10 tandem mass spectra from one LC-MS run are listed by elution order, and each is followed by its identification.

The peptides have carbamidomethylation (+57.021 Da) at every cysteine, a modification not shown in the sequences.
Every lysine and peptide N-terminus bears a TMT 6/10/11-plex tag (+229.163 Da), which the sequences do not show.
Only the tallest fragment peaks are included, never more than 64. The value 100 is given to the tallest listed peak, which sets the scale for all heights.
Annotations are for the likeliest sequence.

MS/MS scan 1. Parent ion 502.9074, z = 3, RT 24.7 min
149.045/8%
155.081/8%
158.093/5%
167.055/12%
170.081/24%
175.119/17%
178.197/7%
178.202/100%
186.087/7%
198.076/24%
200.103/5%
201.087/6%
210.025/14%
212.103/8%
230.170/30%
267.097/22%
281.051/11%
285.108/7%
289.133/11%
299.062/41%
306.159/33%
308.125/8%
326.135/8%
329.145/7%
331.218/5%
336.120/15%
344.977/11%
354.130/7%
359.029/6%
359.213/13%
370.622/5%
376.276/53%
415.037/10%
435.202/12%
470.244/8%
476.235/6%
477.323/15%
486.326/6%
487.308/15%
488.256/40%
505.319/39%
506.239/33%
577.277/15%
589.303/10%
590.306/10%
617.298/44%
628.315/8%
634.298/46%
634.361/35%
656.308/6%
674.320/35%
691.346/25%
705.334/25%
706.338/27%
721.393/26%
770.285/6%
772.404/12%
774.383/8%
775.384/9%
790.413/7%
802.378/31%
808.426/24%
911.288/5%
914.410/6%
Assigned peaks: 158.093 is y1-NH3, 175.119 is y1, 200.103 is int. AGA, 230.170 is intact tag, 289.133 is y2-NH3, 306.159 is y2, 329.145 is int. GAAE, 331.218 is a1, 359.213 is b1, 435.202 is y3, 470.244 is b2-H2O, 488.256 is b2, 506.239 is y4, 577.277 is y5, 589.303 is a3, 617.298 is b3, 634.298 is y6, 656.308 is b4-H2O, 674.320 is b4, 705.334 is y7, 774.383 is a5, 802.378 is b5
Likeliest peptide: EEEGQAGAAEMR - 99%
Molecular formula: C57[13C]4H100N17[15N]O24S; Backbone bonds with an ion: 11 of 11

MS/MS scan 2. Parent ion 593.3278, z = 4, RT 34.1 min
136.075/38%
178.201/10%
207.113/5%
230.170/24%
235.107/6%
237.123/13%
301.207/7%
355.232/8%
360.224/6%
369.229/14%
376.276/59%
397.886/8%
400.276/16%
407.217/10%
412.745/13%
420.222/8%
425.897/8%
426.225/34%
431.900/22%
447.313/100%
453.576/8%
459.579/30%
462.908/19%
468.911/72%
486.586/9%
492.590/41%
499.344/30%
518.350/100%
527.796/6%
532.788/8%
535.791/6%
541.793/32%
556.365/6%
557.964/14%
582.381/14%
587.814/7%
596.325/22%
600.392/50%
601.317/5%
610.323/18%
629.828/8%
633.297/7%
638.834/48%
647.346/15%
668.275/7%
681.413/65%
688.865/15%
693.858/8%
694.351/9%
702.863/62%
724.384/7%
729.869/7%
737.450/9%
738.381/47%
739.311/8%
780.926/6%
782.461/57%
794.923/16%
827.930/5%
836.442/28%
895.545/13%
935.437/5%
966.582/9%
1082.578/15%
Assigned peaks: 136.075 is Y immonium, 207.113 is int. YA-CO, 230.170 is intact tag, 235.107 is int. YA, 301.207 is b1, 360.224 is b5-H2O 2+, 369.229 is b5 2+, 376.276 is y1, 400.276 is b2, 407.217 is b10 3+, 412.745 is b6 2+, 426.225 is b11 3+, 447.313 is y2, 468.911 is b12 3+, 492.590 is b13 3+, 499.344 is b3, 518.350 is y3, 532.788 is b9-H2O 2+, 541.793 is b9 2+, 582.381 is b4-H2O, 600.392 is b4, 601.317 is b10-H2O 2+, 610.323 is b10 2+, 629.828 is b11-H2O 2+, 638.834 is b11 2+, 681.413 is y4, 693.858 is b12-H2O 2+, 694.351 is b12-NH3 2+, 702.863 is b12 2+, 729.869 is b13-NH3 2+, 737.450 is b5, 738.381 is b13 2+, 782.461 is y5, 794.923 is b14 2+, 836.442 is b15-H2O 2+, 895.545 is y6, 966.582 is y7, 1082.578 is b9
Likeliest peptide: AVVTHSSGNHGQALTYAAK - 99%
Molecular formula: C98[13C]8H170N28[15N]2O31; Backbone bonds with an ion: 16 of 18

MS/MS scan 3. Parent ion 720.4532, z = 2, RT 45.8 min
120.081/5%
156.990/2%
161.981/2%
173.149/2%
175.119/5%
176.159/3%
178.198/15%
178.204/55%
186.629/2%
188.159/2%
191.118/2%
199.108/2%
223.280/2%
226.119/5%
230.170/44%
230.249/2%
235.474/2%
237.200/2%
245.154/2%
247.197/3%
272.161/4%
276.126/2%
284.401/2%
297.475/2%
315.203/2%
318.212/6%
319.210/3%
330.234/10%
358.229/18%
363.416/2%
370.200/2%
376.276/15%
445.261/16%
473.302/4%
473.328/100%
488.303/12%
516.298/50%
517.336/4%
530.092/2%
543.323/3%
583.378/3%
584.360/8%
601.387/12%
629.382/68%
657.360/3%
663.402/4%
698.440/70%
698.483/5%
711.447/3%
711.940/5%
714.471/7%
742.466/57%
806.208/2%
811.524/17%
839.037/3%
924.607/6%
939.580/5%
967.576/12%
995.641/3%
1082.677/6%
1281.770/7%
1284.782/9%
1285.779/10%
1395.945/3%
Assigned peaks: 226.119 is int. PQ, 230.170 is intact tag, 272.161 is int. SAI, 330.234 is a1, 358.229 is b1, 376.276 is y1, 445.261 is b2, 473.328 is y2, 488.303 is a3, 516.298 is b3, 583.378 is y3-H2O, 584.360 is y3-NH3, 601.387 is y3, 629.382 is b4, 698.440 is y4, 711.447 is precursor-H2O 2+, 711.940 is precursor-NH3 2+, 714.471 is a5, 742.466 is b5, 811.524 is y5, 924.607 is y6, 939.580 is a7, 967.576 is b7, 995.641 is y7, 1082.677 is y8
Likeliest peptide: QSAILPQPK - 99%
Molecular formula: C60[13C]8H116N14[15N]2O17; Backbone bonds with an ion: 8 of 8

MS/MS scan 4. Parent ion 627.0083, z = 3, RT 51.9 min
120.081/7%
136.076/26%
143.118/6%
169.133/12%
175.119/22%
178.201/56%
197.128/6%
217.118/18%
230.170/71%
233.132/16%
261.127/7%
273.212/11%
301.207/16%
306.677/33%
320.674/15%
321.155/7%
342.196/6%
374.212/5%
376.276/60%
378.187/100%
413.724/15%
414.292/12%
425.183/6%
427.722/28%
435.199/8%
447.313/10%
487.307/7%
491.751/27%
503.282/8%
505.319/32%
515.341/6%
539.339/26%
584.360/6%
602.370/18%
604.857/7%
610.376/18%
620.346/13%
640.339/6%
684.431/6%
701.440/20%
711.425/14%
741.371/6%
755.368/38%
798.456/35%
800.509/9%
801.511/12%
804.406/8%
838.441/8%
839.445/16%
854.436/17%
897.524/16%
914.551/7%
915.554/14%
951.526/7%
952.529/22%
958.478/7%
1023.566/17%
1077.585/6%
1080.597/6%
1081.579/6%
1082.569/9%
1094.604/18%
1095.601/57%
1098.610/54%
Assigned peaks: 136.076 is Y immonium, 230.170 is intact tag, 320.674 is b3 2+, 376.276 is y1, 378.187 is b4 2+, 427.722 is b5 2+, 491.751 is b6 2+, 503.282 is b2, 539.339 is y2, 610.376 is y3, 620.346 is y9 2+, 640.339 is b3, 711.425 is y4, 755.368 is b4, 798.456 is y5, 854.436 is b5, 897.524 is y6
Likeliest peptide: SWHDVQVSTAYK - 99%
Molecular formula: C80[13C]8H133N19[15N]2O24; Backbone bonds with an ion: 10 of 11

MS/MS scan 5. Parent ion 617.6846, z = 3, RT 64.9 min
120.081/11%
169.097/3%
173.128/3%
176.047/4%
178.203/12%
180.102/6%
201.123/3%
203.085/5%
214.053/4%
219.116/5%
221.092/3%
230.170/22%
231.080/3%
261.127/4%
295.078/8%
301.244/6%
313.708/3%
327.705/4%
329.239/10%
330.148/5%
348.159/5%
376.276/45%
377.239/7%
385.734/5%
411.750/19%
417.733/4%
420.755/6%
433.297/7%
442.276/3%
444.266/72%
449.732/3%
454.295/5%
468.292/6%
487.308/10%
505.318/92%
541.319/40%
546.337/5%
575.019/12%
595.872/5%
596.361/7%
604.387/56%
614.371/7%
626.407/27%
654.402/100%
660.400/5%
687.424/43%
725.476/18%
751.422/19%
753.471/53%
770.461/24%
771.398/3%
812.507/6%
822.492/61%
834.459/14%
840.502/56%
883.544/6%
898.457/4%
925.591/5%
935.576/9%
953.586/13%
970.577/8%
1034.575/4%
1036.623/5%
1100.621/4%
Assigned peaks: 173.128 is int. SL-CO, 201.123 is int. SL, 230.170 is intact tag, 261.127 is int. LM(+15.99), 295.078 is int. M(+15.99)M(+15.99), 301.244 is a1, 329.239 is b1, 330.148 is int. SLM(+15.99)-H2O, 348.159 is int. SLM(+15.99), 376.276 is y1, 417.733 is y5-CH4SO 2+, 444.266 is b2, 449.732 is y5 2+, 487.308 is y2-H2O, 505.318 is y2, 541.319 is b3, 604.387 is y3, 626.407 is a4, 654.402 is b4, 687.424 is y4-CH4SO, 725.476 is a5, 751.422 is y4, 753.471 is b5, 812.507 is a6, 822.492 is b6-H2O, 834.459 is y5-CH4SO, 840.502 is b6, 898.457 is y5, 925.591 is a7, 935.576 is b7-H2O, 953.586 is b7, 1034.575 is y7-CH4SO, 1036.623 is b8-CH4SO, 1100.621 is b8
Likeliest peptide: VDPLVSLM(+15.99)M(+15.99)VEK - 99%
Molecular formula: C76[13C]8H145N15[15N]2O24S2; Backbone bonds with an ion: 11 of 11

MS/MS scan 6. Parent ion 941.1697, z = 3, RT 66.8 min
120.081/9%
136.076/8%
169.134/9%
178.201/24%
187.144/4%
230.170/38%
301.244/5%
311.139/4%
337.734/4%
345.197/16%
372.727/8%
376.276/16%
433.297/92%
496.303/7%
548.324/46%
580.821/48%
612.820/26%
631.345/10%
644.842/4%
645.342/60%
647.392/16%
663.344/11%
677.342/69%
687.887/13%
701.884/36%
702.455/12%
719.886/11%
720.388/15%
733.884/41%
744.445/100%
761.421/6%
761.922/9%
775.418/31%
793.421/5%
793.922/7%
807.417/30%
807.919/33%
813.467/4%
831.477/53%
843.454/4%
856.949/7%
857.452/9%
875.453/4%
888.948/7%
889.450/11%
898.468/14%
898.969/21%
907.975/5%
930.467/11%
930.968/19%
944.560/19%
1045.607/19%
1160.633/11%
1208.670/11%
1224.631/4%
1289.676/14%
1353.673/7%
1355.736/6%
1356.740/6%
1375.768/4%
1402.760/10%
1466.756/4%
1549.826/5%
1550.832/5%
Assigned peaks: 120.081 is F immonium, 136.076 is Y immonium, 230.170 is intact tag, 311.139 is int. FY, 345.197 is b1, 372.727 is y5 2+, 376.276 is y1, 433.297 is y2, 548.324 is y3, 612.820 is b6 2+, 647.392 is y4, 677.342 is b7 2+, 702.455 is b2, 733.884 is b8 2+, 744.445 is y5, 807.417 is b9 2+, 807.919 is b9 2+ iso1, 813.467 is y6-H2O, 831.477 is y6, 856.949 is y13 2+, 857.452 is y13 2+ iso1, 888.948 is b10 2+, 889.450 is b10 2+ iso1, 930.467 is b11-H2O 2+, 930.968 is b11-NH3 2+, 944.560 is y7, 1045.607 is y8, 1160.633 is b6-CH4SO, 1208.670 is y9, 1224.631 is b6, 1289.676 is b7-CH4SO, 1353.673 is b7, 1355.736 is y10, 1356.740 is y10 iso1, 1402.760 is b8-CH4SO, 1466.756 is b8, 1549.826 is b9-CH4SO, 1550.832 is b9-CH4SO iso1
Likeliest peptide: DKPM(+15.99)YDEIFYTLSPVDGK - 99%
Molecular formula: C121[13C]12H204N23[15N]3O38S; Backbone bonds with an ion: 15 of 17

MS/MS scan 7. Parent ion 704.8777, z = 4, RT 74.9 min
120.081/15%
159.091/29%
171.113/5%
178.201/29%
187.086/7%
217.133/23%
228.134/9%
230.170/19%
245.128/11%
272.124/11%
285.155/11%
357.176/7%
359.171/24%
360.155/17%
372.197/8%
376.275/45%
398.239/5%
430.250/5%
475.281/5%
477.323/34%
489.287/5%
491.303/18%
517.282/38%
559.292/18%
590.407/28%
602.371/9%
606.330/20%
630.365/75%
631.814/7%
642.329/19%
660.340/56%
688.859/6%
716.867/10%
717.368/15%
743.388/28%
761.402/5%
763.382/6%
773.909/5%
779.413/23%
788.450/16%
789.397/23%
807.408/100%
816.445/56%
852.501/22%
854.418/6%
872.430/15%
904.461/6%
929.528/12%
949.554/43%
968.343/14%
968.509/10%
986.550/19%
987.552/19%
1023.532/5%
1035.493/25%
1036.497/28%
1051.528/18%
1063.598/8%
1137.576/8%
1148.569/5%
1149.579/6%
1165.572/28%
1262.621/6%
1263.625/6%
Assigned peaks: 159.091 is W immonium, 230.170 is intact tag, 272.124 is int. GVD, 285.155 is int. GLN, 357.176 is int. DALG, 372.197 is y4 2+, 376.275 is y1, 398.239 is int. LGLN, 489.287 is a3, 491.303 is y2, 517.282 is b3, 602.371 is a4, 606.330 is y3, 630.365 is b4, 631.814 is y8 2+, 716.867 is y10 2+, 717.368 is y10 2+ iso1, 743.388 is y4, 788.450 is a5, 816.445 is b5, 854.418 is y5-H2O, 872.430 is y5, 929.528 is b6, 986.550 is b7, 987.552 is b7 iso1, 1035.493 is y6, 1036.497 is y6 iso1, 1148.569 is y7, 1149.579 is y7 iso1, 1262.621 is y8, 1263.625 is y8 iso1
Likeliest peptide: GTELWLGVDALGLNIYEHDDK - 99%
Molecular formula: C122[13C]8H200N28[15N]2O39; Backbone bonds with an ion: 14 of 20
Apparently also in the isolation window: EAETFPFNPFDLTK [z=3] - 430.250 is b2, 477.323 is y2, 559.292 is b3, 590.407 is y3, 660.340 is b4, 807.408 is b5, 852.501 is y5, 904.461 is b6, 949.554 is y6, 1051.528 is b7, 1063.598 is y7, 1165.572 is b8

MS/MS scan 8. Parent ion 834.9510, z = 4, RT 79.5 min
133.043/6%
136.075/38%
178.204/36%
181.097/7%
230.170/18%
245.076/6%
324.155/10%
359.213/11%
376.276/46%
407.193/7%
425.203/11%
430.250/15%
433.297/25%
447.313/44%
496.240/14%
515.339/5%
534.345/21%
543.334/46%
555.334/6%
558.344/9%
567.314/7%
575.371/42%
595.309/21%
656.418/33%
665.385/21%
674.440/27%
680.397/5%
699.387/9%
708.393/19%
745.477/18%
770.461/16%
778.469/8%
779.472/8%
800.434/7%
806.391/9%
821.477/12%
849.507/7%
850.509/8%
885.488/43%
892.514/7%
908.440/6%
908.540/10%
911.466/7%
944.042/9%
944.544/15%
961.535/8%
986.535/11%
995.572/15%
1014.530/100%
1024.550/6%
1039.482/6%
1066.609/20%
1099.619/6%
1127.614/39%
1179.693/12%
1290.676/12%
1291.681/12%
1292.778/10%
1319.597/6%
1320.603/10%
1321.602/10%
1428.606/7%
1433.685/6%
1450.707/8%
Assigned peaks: 133.043 is C(cam) immonium, 136.075 is Y immonium, 230.170 is intact tag, 245.076 is int. DE, 324.155 is int. PPE, 359.213 is b1, 376.276 is y1, 425.203 is int. PPET, 430.250 is b2, 447.313 is y2, 496.240 is int. PPETA, 515.339 is a3, 543.334 is b3, 558.344 is y3-NH3, 575.371 is y3, 595.309 is int. PPETAV, 656.418 is b4, 674.440 is y4, 745.477 is y5, 770.461 is b5, 885.488 is b6, 908.540 is y6, 944.042 is y16 2+, 944.544 is y16 2+ iso1, 986.535 is a7, 995.572 is y7, 1014.530 is b7, 1066.609 is y8, 1099.619 is a8, 1127.614 is b8, 1179.693 is y9, 1290.676 is b9, 1291.681 is b9 iso1, 1292.778 is y10, 1433.685 is b10-NH3, 1450.707 is b10
Likeliest peptide: EAILNDEIYCPPETAVLLASYAVQAK - 99%
Molecular formula: C145[13C]8H244N32[15N]2O46S; Backbone bonds with an ion: 20 of 25

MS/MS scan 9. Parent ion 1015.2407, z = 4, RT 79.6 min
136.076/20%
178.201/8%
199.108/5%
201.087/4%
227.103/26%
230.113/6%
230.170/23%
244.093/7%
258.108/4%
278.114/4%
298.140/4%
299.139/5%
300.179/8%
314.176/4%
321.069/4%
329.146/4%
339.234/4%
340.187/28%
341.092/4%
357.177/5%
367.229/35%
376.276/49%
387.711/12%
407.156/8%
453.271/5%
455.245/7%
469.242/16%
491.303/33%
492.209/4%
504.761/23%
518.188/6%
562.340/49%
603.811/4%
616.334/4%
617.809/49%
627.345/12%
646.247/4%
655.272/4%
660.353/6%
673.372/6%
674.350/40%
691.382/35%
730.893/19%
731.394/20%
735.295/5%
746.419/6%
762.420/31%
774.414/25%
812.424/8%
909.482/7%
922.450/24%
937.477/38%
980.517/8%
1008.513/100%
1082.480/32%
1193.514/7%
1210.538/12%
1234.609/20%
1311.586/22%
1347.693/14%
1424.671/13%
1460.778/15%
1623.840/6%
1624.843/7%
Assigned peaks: 136.076 is Y immonium, 199.108 is int. PE-CO, 201.087 is int. AE, 227.103 is int. PE, 230.113 is int. TQ, 230.170 is intact tag, 244.093 is int. NE, 258.108 is int. EQ, 278.114 is int. YN, 298.140 is int. APE, 314.176 is b3 2+, 321.069 is int. CC, 329.146 is int. AEQ, 339.234 is a1, 340.187 is int. PEL, 357.177 is int. NEI, 367.229 is b1, 376.276 is y1, 387.711 is b4 2+, 407.156 is int. YNE, 453.271 is int. PELL, 469.242 is b5 2+, 491.303 is y2, 492.209 is int. YAEQ, 504.761 is b6 2+, 562.340 is y3, 616.334 is int. PELLY, 617.809 is b8 2+, 627.345 is b3, 673.372 is y4-H2O, 674.350 is b9 2+, 691.382 is y4, 730.893 is b10 2+, 731.394 is b10 2+ iso1, 746.419 is a4, 762.420 is y5, 774.414 is b4, 812.424 is b11 2+, 909.482 is a5, 922.450 is y6, 937.477 is b5, 980.517 is a6, 1008.513 is b6, 1082.480 is y7, 1193.514 is y8-NH3, 1210.538 is y8, 1234.609 is b8, 1311.586 is y9, 1347.693 is b9, 1424.671 is y10, 1460.778 is b10, 1623.840 is b11, 1624.843 is b11 iso1
Likeliest peptide: HPYFYAPELLYYAEQYNEILTQCCAEADK - 99%
Molecular formula: C180[13C]8H271N39[15N]2O55S2; Backbone bonds with an ion: 19 of 28

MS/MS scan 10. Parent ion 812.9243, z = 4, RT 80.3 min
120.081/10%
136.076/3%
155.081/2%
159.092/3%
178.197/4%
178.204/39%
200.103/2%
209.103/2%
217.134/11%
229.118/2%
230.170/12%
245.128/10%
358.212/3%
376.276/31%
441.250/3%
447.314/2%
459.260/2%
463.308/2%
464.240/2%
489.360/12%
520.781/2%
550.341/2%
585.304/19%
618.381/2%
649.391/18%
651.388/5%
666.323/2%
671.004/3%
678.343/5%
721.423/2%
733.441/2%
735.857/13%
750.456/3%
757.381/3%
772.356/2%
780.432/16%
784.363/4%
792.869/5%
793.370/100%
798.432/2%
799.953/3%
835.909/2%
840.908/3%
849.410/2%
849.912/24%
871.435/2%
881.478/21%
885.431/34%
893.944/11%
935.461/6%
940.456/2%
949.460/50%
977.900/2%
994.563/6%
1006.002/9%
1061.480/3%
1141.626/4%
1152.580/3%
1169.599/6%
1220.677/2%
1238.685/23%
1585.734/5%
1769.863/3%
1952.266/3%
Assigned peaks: 120.081 is F immonium, 159.092 is W immonium, 200.103 is int. AQ, 217.134 is int. PF-CO, 229.118 is int. DL, 230.170 is intact tag, 245.128 is int. PF, 358.212 is int. LPF, 376.276 is y1, 459.260 is int. PFLT, 464.240 is b6 2+, 489.360 is y2, 520.781 is b7 2+, 585.304 is b8 2+, 649.391 is y3, 678.343 is b9 2+, 735.857 is b10 2+, 780.432 is y4, 784.363 is b11-H2O 2+, 793.370 is b11 2+, 798.432 is b5, 840.908 is b12-H2O 2+, 849.912 is b12 2+, 881.478 is y5, 885.431 is b13 2+, 940.456 is b14-H2O 2+, 949.460 is b14 2+, 994.563 is y6, 1006.002 is b15 2+, 1141.626 is y7, 1152.580 is b8-NH3, 1169.599 is b8, 1220.677 is y8-H2O, 1238.685 is y8, 1585.734 is b11, 1769.863 is b13
Likeliest peptide: GREPEEIEWDDLAQLPFLTMCIK - 99%
Molecular formula: C140[13C]8H232N32[15N]2O43S2; Backbone bonds with an ion: 18 of 22

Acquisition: In terms of species, the sample is from Mus musculus. The sample: run type: fraction series; material: liver; genotype: Hlcs floxed; time: 24 h fasted; tmt mix: eGFP-injected control and iCre-injected Hlcs liver knockout; fraction: 7. The proteins were cleaved with trypsin. Acquisition: HCD on Orbitrap Fusion Lumos.